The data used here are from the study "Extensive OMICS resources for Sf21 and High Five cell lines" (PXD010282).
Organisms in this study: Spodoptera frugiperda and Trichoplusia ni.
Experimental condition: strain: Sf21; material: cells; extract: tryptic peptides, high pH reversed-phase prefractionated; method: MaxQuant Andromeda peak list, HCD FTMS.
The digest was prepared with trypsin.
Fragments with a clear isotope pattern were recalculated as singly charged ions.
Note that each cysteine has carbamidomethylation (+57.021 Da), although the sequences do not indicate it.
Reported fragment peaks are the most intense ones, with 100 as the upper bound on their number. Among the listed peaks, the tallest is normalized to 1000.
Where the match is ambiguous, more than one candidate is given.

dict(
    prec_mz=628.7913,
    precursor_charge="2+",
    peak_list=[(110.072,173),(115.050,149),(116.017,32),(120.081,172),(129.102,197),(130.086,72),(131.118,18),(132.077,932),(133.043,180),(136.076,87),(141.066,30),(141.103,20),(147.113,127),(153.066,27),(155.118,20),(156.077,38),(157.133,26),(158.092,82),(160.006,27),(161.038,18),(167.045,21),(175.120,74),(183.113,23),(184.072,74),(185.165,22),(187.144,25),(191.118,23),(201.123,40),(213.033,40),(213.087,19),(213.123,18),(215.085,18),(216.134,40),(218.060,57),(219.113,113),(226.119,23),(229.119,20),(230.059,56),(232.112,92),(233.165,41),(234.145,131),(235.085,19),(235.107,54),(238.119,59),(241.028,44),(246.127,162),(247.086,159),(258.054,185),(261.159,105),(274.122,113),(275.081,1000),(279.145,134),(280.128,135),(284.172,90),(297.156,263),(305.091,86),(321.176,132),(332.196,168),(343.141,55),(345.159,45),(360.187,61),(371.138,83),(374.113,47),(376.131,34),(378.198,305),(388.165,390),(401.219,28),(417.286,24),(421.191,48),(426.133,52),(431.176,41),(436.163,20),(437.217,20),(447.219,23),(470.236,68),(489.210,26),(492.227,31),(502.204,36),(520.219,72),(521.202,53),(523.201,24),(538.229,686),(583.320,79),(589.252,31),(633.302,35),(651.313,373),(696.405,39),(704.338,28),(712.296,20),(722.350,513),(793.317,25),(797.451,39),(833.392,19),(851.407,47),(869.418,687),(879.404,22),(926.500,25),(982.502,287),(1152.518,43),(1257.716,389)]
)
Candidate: NCLFAICGSSK (prob. 99%)
PTMs: only the fixed ones
Calculated monoisotopic mass: 1255.5689 Da
Precursor error: -0.7 ppm
Cleavages seen: 9 of 10
From protein: 6-phosphogluconolactonase (LOC118279364, A0A2H1WMK7)
Precursor neutral mass: 1255.568 Da
Explained peaks:
147.113	y1 +K
234.145	y2 +S
321.176	y3 +S
378.198	y4 +G
538.229	y5 +C
651.313	y6 +I
722.350	y7 +A
869.418	y8 +F
982.502	y9 +L
275.081	b2 +NC
388.165	b3 +L
129.102	y1-18
130.086	y1-17
216.134	y2-18
360.187	y4-18
520.219	y5-18
521.202	y5-17
633.302	y6-18
704.338	y7-18
851.407	y8-18
258.054	b2-17
371.138	b3-17
247.086	a2
191.118	internal FA-28
218.060	internal CG
219.113	internal FA
233.165	internal LF-28
246.127	internal CL-28
261.159	internal LF
274.122	internal CL
305.091	internal CGS
332.196	internal LFA
345.159	internal AIC
421.191	internal CLF
492.227	internal CLFA
120.081	immonium F
133.043	immonium C(cam)